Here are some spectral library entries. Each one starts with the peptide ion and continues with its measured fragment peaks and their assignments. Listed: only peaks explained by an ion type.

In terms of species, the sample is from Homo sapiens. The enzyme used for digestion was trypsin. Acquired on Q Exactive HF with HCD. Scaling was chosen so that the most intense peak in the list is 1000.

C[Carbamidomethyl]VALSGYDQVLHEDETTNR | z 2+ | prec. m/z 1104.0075
1) (110.072 : 38) "imm(H)"
2) (133.043 : 110) "a1+"
3) (158.094 : 27) "y1-NH3+"
4) (175.120 : 185) "y1+"
5) (232.112 : 635) "a2+"
6) (260.106 : 657) "b2+"
7) (313.135 : 40) "b3-H2O+"
8) (331.143 : 1000) "b3+"
9) (390.210 : 78) "y3+"
10) (416.233 : 52) "a4+"
11) (423.149 : 48) "internal-SGYD"
12) (444.225 : 117) "b4+"
13) (491.258 : 181) "y4+"
14) (513.252 : 39) "b5-H2O+"
15) (531.263 : 42) "b5+"
16) (570.271 : 52) "b6-H2O+"
17) (620.300 : 383) "y5+"
18) (717.324 : 49) "y6-H2O+"
19) (735.327 : 290) "y6+"
20) (864.371 : 369) "y7+"
21) (882.386 : 55) "y15++"
22) (938.921 : 40) "y16++"
23) (939.431 : 65) "y16++ M+1"
24) (974.445 : 62) "y17++"
25) (974.949 : 85) "y17++ M+1"
26) (994.437 : 48) "b9+"
27) (1001.429 : 646) "y8+"
28) (1093.492 : 56) "b10+"
29) (1095.000 : 64) "precursor-H2O++"
30) (1095.497 : 145) "precursor-NH3++"
31) (1114.514 : 519) "y9+"
32) (1213.583 : 169) "y10+"
33) (1324.605 : 102) "y11-NH3+"
34) (1325.627 : 57) "b12-H2O+"
35) (1341.649 : 201) "y11+"
36) (1456.654 : 196) "y12+"
37) (1587.685 : 62) "b14+"
38) (1619.728 : 81) "y13+"
39) (1620.741 : 100) "y13+ M+1"
40) (1676.745 : 207) "y14+"
41) (1763.792 : 232) "y15+"
42) (1876.854 : 59) "y16+"
Confidence: 99%